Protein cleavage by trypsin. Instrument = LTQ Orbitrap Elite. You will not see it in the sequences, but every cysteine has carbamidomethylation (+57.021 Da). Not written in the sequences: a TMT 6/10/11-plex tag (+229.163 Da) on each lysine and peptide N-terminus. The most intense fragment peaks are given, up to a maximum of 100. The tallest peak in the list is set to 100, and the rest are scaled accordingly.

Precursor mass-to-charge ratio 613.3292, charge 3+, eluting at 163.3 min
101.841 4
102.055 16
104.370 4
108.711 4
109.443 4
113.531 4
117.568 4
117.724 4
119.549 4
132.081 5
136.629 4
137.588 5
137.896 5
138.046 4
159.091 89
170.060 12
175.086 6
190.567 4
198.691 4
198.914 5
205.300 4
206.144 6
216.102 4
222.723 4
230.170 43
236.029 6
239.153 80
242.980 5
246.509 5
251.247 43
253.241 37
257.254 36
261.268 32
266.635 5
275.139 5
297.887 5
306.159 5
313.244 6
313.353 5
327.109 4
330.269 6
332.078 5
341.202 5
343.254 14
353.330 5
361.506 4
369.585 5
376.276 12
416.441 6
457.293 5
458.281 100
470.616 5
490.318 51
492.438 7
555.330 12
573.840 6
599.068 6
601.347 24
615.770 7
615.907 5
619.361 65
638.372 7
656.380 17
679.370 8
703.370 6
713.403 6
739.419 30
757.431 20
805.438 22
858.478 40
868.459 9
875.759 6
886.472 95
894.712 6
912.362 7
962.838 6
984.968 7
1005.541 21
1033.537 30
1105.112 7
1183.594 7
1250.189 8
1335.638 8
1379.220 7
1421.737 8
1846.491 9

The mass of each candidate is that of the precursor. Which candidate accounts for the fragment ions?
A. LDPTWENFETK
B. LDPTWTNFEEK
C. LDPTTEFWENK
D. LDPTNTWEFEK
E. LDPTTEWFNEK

It is C, LDPTTEFWENK. b and y ions matched: 5 for A, 5 for B, 11 for C, 5 for D and 8 for E.

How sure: 99%
Interpreted peaks: 102.055 (imm(E)); 159.091 (imm(W)); 230.170 (tag ion); 343.254 (b1); 376.276 (y1); 458.281 (b2); 490.318 (y2); 555.330 (b3); 601.347 (y3-H2O); 619.361 (y3); 638.372 (b4-H2O); 656.380 (b4); 739.419 (b5-H2O); 757.431 (b5); 805.438 (y4); 858.478 (a6); 868.459 (b6-H2O); 886.472 (b6); 1005.541 (a7); 1033.537 (b7)